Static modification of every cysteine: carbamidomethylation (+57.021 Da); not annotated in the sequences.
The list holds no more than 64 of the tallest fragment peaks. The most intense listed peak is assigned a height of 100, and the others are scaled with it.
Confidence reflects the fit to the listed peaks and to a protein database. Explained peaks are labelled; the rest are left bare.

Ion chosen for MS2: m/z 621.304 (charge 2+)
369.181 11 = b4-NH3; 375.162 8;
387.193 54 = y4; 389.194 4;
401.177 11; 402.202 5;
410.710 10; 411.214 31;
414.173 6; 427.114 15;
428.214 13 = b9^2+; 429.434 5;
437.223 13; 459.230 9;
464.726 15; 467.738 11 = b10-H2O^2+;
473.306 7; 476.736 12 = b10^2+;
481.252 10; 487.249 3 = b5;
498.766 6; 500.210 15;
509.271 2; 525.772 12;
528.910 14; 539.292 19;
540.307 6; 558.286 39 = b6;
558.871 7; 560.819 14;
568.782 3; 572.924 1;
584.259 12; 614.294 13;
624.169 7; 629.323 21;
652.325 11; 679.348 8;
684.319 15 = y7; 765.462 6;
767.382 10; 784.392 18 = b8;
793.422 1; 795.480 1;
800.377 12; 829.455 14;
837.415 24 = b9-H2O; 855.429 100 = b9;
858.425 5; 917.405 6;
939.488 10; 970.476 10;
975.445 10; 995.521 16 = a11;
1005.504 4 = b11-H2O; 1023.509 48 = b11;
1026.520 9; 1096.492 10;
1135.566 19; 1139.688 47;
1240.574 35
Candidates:
  KAEGTAPEAPAAE - very high
PTMs: none
Chemical formula: C52H84N14O21
Calculated mass: 1240.5935 Da
Neutral mass: 1240.593 Da

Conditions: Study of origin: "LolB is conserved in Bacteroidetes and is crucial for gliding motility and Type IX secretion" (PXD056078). Sample source (organism): Flavobacterium johnsoniae. Digestion of the proteins employed trypsin. The mass spectrometer was timsTOF Pro.